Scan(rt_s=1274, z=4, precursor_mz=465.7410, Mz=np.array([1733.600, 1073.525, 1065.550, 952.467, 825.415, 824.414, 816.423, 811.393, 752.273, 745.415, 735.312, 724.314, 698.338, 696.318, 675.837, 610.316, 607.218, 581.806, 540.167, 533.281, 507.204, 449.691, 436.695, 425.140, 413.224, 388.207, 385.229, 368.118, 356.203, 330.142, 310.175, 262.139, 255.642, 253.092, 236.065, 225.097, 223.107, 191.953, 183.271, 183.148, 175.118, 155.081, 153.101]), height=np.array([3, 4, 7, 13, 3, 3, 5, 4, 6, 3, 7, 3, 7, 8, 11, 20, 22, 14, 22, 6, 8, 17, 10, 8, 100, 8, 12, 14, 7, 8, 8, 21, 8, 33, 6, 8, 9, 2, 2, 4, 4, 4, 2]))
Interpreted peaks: int. GP 155.081, b6(2+) 255.642, y2 310.175, b4 356.203, a5 385.229, y11(3+) 388.207, b5 413.224, y10(2+) 533.281, y11(2+) 581.806, y12(2+) 610.316, y13(2+) 675.837, y6 696.318, b8 698.338, y7 824.414, y7 M+1 825.415, y9 952.467, y10 1065.550
Proposed sequence: RAAGGPMGPLGAKDGDVYK - near certain, 99%
Mods: none | Cleavages seen: 10 of 18 | Taxon: Mycolicibacterium smegmatis | Precursor neutral mass: 1858.935 Da

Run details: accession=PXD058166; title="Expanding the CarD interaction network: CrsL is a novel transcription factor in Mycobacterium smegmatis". Sample from Mycolicibacterium smegmatis. Experimental condition: material: cells; genotype: ApeB-FLAG; treatment: anhydrotetracycline induction; dose: 10 ng/mL anhydrotetracycline; time: stationary phase (24 h); medium: Middlebrook 7H9 with 0.2% glycerol and 0.05% Tween 80; extract: anti-FLAG immunoprecipitation eluate. Proteins were subjected to digestion with trypsin. Acquisition details: instrument Orbitrap Fusion Lumos, fragmentation HCD.